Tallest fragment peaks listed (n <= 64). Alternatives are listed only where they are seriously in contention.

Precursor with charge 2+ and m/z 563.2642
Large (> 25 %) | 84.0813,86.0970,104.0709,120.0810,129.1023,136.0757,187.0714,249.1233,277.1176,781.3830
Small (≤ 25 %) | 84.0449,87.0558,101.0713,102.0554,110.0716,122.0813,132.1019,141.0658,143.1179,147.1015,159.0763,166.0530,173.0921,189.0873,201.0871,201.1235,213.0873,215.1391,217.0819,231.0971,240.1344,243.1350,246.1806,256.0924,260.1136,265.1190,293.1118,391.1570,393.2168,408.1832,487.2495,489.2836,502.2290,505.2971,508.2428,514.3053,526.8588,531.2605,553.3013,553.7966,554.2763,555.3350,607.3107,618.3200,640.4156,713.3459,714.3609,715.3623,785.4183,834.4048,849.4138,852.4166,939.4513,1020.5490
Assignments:
246.1806  y2 +KV
393.2168  y3 +M(ox)
508.2428  y4 +D
607.3107  y5 +V
849.4138  y7 +NQ
277.1176  b2 +FE
391.1570  b3 +N
785.4183  y7-CH4SO
249.1233  a2
84.0449  imm(E-H2O)
84.0813  imm(K-NH3)
87.0558  imm(N)
101.0713  imm(Q)
102.0554  imm(E)
120.0810  imm(F)
Best candidate: FENQVDM(ox)KV (very strong, 99%)
Modified residues: oxidation on M7
Elemental formula: C48H76N12O17S
Error: -3.0 ppm
Source protein: Short transient receptor potential channel 4-associated protein (TRPC4AP, Q8TEL6)
Protein's organism: Homo sapiens
Precursor neutral mass: 1124.514 Da

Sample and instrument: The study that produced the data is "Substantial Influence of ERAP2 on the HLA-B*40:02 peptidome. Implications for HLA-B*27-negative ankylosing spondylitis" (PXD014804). This sample is of Homo sapiens origin. Sample conditions: strain: HMy2.C1R transfected with HLA-B*40:02; material: B lymphoblastoid cells; extract: HLA class I-bound peptides (W6/32 immunoaffinity, acid elution). The samples were not digested with a protease. Instrument = Q Exactive; fragmentation = HCD.